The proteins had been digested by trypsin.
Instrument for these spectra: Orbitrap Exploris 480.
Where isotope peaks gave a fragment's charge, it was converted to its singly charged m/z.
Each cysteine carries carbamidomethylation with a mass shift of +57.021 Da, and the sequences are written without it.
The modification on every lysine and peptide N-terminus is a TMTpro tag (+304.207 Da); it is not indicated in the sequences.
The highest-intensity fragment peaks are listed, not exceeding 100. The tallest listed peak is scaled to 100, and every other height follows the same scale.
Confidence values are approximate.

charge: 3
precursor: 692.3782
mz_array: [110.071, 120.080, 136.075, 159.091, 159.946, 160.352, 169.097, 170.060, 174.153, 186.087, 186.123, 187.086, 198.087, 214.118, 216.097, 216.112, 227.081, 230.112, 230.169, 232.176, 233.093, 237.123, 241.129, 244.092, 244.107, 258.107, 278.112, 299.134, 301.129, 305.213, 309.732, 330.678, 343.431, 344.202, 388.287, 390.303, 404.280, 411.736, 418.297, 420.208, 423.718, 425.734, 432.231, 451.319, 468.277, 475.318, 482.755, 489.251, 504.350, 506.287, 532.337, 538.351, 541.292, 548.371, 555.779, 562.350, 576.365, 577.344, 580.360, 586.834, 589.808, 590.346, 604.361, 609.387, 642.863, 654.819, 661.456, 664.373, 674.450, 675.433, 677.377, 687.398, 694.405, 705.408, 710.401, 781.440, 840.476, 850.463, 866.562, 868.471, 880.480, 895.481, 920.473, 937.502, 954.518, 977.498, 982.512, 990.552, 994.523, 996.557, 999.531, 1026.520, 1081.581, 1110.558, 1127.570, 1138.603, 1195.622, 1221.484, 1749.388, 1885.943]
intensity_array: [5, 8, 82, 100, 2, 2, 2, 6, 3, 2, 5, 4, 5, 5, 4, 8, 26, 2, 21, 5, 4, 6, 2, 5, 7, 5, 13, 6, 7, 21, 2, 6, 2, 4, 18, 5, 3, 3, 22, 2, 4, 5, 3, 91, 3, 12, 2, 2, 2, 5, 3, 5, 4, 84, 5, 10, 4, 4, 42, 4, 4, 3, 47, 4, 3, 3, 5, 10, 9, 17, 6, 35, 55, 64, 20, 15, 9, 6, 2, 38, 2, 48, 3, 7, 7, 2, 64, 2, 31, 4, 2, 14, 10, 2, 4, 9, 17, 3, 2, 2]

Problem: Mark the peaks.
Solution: {"451.319": "y1 +K", "580.360": "y2 +E", "694.405": "y3 +N", "880.480": "y4 +W", "937.502": "y5 +G", "994.523": "y6 +G", "418.297": "b1 +L", "475.318": "b2 +G", "604.361": "b3 +E", "705.408": "b4 +T", "868.471": "b5 +Y", "982.512": "b6 +N", "1081.581": "b7 +V", "1138.603": "b8 +G", "1195.622": "b9 +G", "562.350": "y2-H2O", "677.377": "y3-NH3", "432.231": "y4-NH3^2+", "920.473": "y5-NH3", "977.498": "y6-NH3", "489.251": "y6-NH3^2+", "687.398": "b4-H2O", "850.463": "b5-H2O", "390.303": "a1", "576.365": "a3", "840.476": "a5", "954.518": "a6", "186.123": "internal NV-CO", "214.118": "internal NV", "216.097": "internal NE-CO", "216.112": "internal GW-CO", "244.092": "internal NE", "244.107": "internal GW", "278.112": "internal YN", "301.129": "internal WN", "136.075": "Imm-Y", "159.091": "Imm-W", "305.213": "whole tag"}

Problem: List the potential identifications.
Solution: LGETYNVGGWNEK
Probability correct: 90%

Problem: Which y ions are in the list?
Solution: y1, y2, y3, y4, y5 and y6.

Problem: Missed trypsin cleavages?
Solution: No missed cleavages.